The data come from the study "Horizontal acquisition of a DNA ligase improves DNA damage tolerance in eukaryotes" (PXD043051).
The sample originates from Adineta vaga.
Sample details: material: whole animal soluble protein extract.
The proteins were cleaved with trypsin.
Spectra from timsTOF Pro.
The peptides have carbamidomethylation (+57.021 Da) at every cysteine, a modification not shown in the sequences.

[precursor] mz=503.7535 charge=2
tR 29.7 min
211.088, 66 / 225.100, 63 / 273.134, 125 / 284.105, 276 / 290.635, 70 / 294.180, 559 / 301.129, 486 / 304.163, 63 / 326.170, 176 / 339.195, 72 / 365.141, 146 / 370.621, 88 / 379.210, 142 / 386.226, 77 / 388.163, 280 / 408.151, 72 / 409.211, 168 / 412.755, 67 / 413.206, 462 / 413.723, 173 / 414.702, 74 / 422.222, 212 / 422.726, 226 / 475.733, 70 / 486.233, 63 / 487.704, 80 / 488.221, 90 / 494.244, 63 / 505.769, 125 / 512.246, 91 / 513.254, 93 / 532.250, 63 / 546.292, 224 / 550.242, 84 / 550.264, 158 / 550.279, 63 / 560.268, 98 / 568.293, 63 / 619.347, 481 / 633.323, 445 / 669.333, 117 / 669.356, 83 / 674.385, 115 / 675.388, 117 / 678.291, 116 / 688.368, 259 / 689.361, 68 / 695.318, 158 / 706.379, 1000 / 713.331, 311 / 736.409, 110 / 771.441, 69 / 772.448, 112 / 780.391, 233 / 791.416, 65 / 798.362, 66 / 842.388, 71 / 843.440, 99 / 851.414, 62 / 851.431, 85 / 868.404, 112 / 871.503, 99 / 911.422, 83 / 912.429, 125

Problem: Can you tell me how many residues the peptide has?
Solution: A total of 8 residues.

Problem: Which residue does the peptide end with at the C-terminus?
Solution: Lysine (K).

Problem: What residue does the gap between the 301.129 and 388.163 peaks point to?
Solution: The distance between the peaks is 87.034, which fits the residue mass of serine (S), 87.032.

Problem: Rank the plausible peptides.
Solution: YHSPIDFK
Estimated probability: 99%

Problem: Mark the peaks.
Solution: y_2 = 294.180; y_3 = 409.211; y_5 = 619.347; y_6 = 706.379; y_7 = 843.440; y_7++ = 422.222; b_2 = 301.129; b_3 = 388.163; b_6 = 713.331; y_6-H2O = 688.368; b_6-H2O = 695.318; b_7-H2O = 842.388; a_2 = 273.134; internal-HS = 225.100; internal-PID = 326.170; internal-SPID = 413.206; y_7++ isotope = 422.726

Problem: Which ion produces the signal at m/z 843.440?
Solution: The peak at m/z 843.440 belongs to y_7, i.e. the last 7 residues (HSPIDFK), charge 1+.

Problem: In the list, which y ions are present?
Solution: y2, y3, y5, y6 and y7.

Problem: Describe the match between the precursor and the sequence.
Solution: Calculated m/z 503.7533 implies an error of +0.5 ppm.